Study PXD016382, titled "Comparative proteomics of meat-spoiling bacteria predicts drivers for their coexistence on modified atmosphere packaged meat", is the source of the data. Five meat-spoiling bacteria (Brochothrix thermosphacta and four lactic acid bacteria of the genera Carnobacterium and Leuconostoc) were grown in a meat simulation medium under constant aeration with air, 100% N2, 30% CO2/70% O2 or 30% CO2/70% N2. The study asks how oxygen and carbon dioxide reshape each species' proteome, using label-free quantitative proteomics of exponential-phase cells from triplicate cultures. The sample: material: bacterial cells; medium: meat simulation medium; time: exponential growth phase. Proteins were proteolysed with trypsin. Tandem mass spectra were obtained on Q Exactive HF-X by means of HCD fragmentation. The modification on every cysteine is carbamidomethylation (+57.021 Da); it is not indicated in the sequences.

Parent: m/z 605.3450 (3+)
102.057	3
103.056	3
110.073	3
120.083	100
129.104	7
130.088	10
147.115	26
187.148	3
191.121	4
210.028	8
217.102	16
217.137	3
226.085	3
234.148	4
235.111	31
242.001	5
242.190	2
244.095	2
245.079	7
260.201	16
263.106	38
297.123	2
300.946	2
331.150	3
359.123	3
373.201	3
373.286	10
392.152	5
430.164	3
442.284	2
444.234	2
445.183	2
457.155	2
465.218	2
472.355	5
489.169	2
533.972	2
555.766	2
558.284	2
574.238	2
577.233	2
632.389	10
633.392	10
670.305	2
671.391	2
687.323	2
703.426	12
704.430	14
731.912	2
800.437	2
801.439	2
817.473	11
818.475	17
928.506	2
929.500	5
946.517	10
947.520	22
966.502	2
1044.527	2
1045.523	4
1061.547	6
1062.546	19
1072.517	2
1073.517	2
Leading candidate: TLHGPNHLQLIQLDSK, 0.90
Modified residues: none; Chemical formula: C80H132N24O24; Calculated monoisotopic mass: 1812.9846 Da; Precursor error: +15.7 ppm; Cleavages seen: 4 of 15; Neutral mass: 1813.013 Da; Order taken from the database: T1-L2, G4-D14
Identified fragments: 147.115 [y1]; 234.148 [y2]; 731.912 [y13^2+]; 800.437 [y14^2+]; 130.088 [y1-17]; 187.148 [a2]; 110.073 [Imm-H]